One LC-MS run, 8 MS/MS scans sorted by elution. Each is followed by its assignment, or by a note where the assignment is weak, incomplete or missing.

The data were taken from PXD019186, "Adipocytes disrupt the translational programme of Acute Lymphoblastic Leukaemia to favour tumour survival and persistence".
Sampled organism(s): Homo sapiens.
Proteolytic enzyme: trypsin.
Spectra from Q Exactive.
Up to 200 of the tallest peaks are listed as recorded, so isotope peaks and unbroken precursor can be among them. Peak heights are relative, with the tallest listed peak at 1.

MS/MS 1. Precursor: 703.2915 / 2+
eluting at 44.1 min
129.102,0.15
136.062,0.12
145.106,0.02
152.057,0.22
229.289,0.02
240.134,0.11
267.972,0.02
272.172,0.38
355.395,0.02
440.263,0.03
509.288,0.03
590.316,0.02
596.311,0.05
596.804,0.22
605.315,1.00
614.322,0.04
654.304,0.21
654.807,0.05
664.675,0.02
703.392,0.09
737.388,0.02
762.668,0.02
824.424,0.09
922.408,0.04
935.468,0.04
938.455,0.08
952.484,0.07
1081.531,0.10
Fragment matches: 272.17 y2, 440.26 y4-H3PO4, 922.41 y8-H3PO4, 240.13 b2-H2O, 654.30 p-H3PO4²⁺, 654.81 p-H3PO4²⁺+i
Proposed peptide: KEQSEVS[Phospho]VS[Phospho]PR (confidence 0.45); else KEQS[Phospho]EVSVS[Phospho]PR (confidence 0.45)
Protein's organism: Homo sapiens

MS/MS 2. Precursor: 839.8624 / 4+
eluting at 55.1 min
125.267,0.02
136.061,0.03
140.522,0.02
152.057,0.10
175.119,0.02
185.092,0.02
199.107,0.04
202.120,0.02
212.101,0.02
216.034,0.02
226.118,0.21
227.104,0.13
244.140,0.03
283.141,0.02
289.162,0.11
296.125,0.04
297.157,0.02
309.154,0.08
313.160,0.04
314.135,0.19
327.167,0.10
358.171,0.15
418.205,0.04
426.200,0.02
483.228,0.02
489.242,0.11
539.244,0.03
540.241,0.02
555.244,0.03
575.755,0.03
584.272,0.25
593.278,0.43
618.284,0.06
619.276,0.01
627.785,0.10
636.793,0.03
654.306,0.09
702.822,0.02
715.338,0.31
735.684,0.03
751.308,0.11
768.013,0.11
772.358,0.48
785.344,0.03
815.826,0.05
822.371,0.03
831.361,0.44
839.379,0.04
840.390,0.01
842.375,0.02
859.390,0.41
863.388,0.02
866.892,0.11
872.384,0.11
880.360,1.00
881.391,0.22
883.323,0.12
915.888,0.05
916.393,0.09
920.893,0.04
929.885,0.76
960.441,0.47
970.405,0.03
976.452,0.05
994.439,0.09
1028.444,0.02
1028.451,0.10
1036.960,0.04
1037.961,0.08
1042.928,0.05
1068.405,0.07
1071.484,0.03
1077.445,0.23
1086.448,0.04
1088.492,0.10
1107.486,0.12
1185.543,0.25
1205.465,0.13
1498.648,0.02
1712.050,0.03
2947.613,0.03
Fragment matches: 175.12 y1, 289.16 y2, 418.21 y3, 489.24 y4, 618.28 y5, 715.34 y6, 358.17 y6²⁺, 772.36 y7, 859.39 y8, 960.44 y9, 1088.49 y10, 1185.54 y11, 593.28 y11²⁺, 636.79 y12²⁺, 244.14 b2, 883.32 b7, 1068.41 b9, 1205.47 b10, 751.31 b13²⁺, 815.83 b14²⁺, 880.36 b15²⁺, 929.89 b16²⁺, 1042.93 b18²⁺, 1086.45 b19²⁺, 1071.48 y10-NH3, 584.27 y11-H2O²⁺, 627.79 y12-H2O²⁺, 313.16 b3-H3PO4, 785.34 b7-H3PO4, 842.38 b8-H3PO4, 1107.49 b10-H3PO4, 831.36 b15-H3PO4²⁺, 1077.45 b19-H2O²⁺, 185.09 int(SP), 199.11 int(PE-CO), 226.12 int(PQ), 227.10 int(PE), 296.13 int(PES-H2O), 297.16 int(PAQ), 309.15 int(PQT-H2O), 314.14 int(PES), 327.17 int(PQT), 426.20 int(PAQE), 539.24 int(PESPQ), 555.24 int(PAQEE), 654.31 int(PAQEEV)
Proposed peptide: RSS[Phospho]EEVDGQHPAQEEVPESPQTSGPEAENR (confidence 0.90); else RS[Phospho]SEEVDGQHPAQEEVPESPQTSGPEAENR (confidence 0.10)
PTMs: phosphorylation on S3 | Mass error: -0.6 ppm | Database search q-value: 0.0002 | Protein's organism: Homo sapiens | Order not shown by the fragments: R1-S2, S3-D7, G8-Q9, P11-Q13, P17-E18

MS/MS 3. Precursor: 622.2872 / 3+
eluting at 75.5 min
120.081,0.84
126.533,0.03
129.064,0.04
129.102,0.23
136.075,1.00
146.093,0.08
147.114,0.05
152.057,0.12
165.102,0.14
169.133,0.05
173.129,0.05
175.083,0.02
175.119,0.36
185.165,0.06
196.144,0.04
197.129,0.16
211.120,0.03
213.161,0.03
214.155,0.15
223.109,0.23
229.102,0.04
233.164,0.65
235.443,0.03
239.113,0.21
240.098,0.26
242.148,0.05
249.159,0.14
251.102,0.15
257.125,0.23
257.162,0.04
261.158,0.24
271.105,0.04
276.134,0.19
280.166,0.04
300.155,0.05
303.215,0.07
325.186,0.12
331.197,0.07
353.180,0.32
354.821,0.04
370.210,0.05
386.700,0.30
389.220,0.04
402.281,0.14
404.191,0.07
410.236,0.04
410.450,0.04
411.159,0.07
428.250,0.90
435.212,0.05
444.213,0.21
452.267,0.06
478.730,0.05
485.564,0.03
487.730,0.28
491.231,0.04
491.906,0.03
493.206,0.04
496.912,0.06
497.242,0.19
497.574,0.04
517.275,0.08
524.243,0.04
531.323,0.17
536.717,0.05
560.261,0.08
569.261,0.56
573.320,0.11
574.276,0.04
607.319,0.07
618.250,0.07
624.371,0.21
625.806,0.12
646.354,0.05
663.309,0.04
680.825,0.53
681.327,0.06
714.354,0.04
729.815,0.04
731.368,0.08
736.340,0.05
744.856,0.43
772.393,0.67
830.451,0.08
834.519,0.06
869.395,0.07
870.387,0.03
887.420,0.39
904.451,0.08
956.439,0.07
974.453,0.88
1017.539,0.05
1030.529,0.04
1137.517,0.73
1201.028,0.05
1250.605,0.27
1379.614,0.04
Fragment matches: 175.12 y1, 303.22 y2, 402.28 y3, 531.32 y4, 646.35 y5, 870.39 y7, 493.21 y8²⁺, 536.72 y9²⁺, 618.25 y10²⁺, 261.16 b2, 389.22 b3, 517.28 b4, 257.16 y4-H2O²⁺, 772.39 y7-H3PO4, 386.70 y7-H3PO4²⁺, 887.42 y8-H3PO4, 444.21 y8-H3PO4²⁺, 974.45 y9-H3PO4, 487.73 y9-H3PO4²⁺, 1137.52 y10-H3PO4, 569.26 y10-H3PO4²⁺, 1250.61 y11-H3PO4, 625.81 y11-H3PO4²⁺, 729.82 y12-H2O²⁺, 233.16 a2, 214.16 int(QI-CO), 223.11 int(YS-CO), 242.15 int(QI), 251.10 int(YS), 257.13 int(QQ), 276.13 int(FQ), 370.21 int(QQI), 404.19 int(FQQ), 120.08 Imm-F, 136.08 Imm-Y
Proposed peptide: LFQQIYSDGS[Phospho]DEVKR (confidence 0.99)
PTMs: phosphorylation on S10 | Mass error: -0.3 ppm | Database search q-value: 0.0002 | Protein's organism: Homo sapiens | Order not shown by the fragments: L1-F2, G9-S10

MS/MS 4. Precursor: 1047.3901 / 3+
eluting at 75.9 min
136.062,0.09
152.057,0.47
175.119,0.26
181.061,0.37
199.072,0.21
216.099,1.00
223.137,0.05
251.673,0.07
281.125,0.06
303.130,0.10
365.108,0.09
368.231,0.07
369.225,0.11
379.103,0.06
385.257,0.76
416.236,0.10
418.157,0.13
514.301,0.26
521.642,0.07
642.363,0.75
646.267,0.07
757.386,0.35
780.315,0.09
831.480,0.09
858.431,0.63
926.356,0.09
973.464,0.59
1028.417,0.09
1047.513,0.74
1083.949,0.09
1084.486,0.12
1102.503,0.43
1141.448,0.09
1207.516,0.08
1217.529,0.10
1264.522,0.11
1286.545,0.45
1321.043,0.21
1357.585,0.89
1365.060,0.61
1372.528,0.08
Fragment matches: 175.12 y1, 385.26 y3, 514.30 y4, 642.36 y5, 757.39 y6, 858.43 y7, 973.46 y8, 1102.50 y9, 1217.53 y10, 216.10 b2, 303.13 b3, 418.16 b4, 646.27 b6, 1141.45 b10, 368.23 y3-NH3, 1084.49 y9-H2O, 1286.55 y11-H3PO4, 1357.59 y12-H3PO4, 199.07 b2-NH3
Proposed peptide: SQSDLDDQHDYDS[Phospho]VAS[Phospho]DEDTDQEPLR (confidence 0.65); else SQSDLDDQHDY[Phospho]DSVAS[Phospho]DEDTDQEPLR (confidence 0.30)
Protein's organism: Homo sapiens

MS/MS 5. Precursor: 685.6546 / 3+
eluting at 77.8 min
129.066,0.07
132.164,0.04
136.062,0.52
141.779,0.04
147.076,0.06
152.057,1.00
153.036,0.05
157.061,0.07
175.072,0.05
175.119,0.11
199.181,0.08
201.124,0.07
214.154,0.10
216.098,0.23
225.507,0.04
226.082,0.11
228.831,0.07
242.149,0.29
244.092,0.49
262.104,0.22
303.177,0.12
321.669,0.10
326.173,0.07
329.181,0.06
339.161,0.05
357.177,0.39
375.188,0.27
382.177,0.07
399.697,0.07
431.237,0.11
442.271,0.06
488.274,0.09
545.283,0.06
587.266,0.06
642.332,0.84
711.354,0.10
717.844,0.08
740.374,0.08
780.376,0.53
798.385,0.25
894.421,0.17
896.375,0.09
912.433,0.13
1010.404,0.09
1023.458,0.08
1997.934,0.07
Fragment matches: 175.12 y1, 303.18 y2, 431.24 y3, 545.28 y4, 642.33 y5, 321.67 y5²⁺, 1010.40 y8, 175.07 b2, 262.10 b3, 375.19 b4, 488.27 b5, 711.35 y6-H3PO4, 798.39 y7-H3PO4, 399.70 y7-H3PO4²⁺, 912.43 y8-H3PO4, 157.06 b2-H2O, 244.09 b3-H2O, 357.18 b4-H2O, 147.08 a2, 201.12 int(SL), 214.15 int(IQ-CO), 216.10 int(SQ), 242.15 int(IQ)
Proposed peptide: SSSLIQLTSQNSS[Phospho]PNQQR (confidence 0.95)
PTMs: phosphorylation on S13 | Mass error: -0.5 ppm | Protein's organism: Homo sapiens | Order not shown by the fragments: Q6-Q10, N11-S13

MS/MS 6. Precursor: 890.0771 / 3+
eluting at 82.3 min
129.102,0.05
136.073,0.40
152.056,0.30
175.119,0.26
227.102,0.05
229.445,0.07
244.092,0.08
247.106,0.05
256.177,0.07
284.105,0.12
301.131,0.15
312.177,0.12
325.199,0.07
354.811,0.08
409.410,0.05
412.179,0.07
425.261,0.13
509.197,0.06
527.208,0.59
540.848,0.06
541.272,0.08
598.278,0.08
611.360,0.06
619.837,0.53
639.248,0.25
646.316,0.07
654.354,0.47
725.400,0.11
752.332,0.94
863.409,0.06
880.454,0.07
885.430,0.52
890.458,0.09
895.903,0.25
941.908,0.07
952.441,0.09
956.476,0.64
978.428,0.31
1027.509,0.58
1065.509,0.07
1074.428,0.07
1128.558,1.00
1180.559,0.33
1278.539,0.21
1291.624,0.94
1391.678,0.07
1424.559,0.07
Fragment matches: 175.12 y1, 312.18 y2, 425.26 y3, 611.36 y5, 725.40 y6, 885.43 y7, 956.48 y8, 1027.51 y9, 1128.56 y10, 1291.62 y11, 646.32 y11²⁺, 256.18 b2, 639.25 b5, 752.33 b6, 978.43 b8, 1278.54 b11, 325.20 b3-H3PO4, 541.27 b5-H3PO4, 654.35 b6-H3PO4, 880.45 b8-H3PO4, 1180.56 b11-H3PO4, 227.10 int(PE), 244.09 int(QD), 412.18 int(PEGQ), 527.21 int(PEGQD), 136.07 Imm-Y
Proposed peptide: RVS[Phospho]TDLPEGQDVYTAAC[Carbamidomethyl]NSVIHR (confidence 0.75); else RVST[Phospho]DLPEGQDVYTAAC[Carbamidomethyl]NSVIHR (confidence 0.25)
Protein's organism: Homo sapiens

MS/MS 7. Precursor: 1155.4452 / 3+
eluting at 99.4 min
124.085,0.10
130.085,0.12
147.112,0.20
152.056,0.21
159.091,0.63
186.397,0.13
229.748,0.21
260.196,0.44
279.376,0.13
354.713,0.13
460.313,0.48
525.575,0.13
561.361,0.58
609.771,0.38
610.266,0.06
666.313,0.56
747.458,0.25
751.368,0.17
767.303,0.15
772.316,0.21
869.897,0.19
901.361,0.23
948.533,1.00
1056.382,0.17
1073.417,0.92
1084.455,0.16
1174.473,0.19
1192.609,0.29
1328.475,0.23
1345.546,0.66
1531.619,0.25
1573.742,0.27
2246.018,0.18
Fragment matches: 147.11 y1, 260.20 y2, 460.31 y4, 561.36 y5, 747.46 y7, 948.53 y10, 1192.61 y12, 772.32 b6, 901.36 b7, 1073.42 b9, 1174.47 b10, 1345.55 b12, 1531.62 b13, 130.09 y1-NH3, 1056.38 b9-NH3, 1328.48 b12-NH3, 159.09 Imm-W
Proposed peptide: QDRENEEGDTGNWYS[Phospho]S[Phospho]DEDEGGSSVTSILK (confidence 0.55); else QDRENEEGDTGNWY[Phospho]SS[Phospho]DEDEGGSSVTSILK (confidence 0.15); else QDRENEEGDTGNWY[Phospho]S[Phospho]SDEDEGGSSVTSILK (confidence 0.15)
Protein's organism: Homo sapiens

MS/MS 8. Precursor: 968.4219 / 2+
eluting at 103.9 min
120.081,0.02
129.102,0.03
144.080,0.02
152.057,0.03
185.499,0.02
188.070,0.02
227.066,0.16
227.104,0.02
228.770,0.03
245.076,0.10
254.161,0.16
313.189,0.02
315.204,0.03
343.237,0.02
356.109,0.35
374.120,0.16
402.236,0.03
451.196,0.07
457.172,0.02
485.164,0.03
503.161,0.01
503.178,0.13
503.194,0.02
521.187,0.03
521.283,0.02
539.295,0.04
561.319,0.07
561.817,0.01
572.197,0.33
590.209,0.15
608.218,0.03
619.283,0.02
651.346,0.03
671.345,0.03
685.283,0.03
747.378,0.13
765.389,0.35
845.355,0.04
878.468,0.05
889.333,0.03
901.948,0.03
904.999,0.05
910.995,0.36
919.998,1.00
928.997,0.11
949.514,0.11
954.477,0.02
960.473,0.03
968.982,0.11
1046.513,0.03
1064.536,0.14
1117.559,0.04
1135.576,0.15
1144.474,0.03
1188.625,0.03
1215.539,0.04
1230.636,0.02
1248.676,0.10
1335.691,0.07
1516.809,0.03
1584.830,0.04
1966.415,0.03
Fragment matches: 315.20 y3, 402.24 y4, 539.30 y5, 765.39 y7, 878.47 y8, 949.51 y9, 1064.54 y10, 1135.58 y11, 1248.68 y12, 245.08 b2, 374.12 b3, 521.19 b4, 129.10 y1-H2O, 521.28 y5-H2O, 747.38 y7-H2O, 1046.51 y10-H2O, 1117.56 y11-H2O, 1230.64 y12-H2O, 227.07 b2-H2O, 356.11 b3-H2O, 503.18 b4-H2O, 590.21 b5-H3PO4, 227.10 int(PE), 451.20 int(PEHS), 619.28 int(PEHSPA), 120.08 Imm-F
Proposed peptide: [Acetyl]-SDEFS[Phospho]LADALPEHSPAK (confidence 0.70); else [Acetyl]-S[Phospho]DEFSLADALPEHSPAK (confidence 0.25)
Protein's organism: Homo sapiens